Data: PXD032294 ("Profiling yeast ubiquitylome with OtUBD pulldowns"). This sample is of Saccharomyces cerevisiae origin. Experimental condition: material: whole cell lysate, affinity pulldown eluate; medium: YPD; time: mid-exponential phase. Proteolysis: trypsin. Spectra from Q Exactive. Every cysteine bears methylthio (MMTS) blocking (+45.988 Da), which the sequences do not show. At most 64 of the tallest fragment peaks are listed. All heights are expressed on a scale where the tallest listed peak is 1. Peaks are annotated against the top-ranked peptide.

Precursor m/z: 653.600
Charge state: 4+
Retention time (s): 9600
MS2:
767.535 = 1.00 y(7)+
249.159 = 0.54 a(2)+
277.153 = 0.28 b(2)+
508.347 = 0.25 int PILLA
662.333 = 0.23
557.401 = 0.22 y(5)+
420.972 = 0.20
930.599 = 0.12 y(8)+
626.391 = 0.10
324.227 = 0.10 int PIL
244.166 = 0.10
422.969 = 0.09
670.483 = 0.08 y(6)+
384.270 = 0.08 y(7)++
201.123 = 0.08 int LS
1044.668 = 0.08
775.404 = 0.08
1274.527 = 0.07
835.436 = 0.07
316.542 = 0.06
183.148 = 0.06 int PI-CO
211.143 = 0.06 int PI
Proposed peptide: YLSTGDVKEEEDTTIYPILLALK, 0.60 or none of these, 0.40
Neutral mass: 2610.371 Da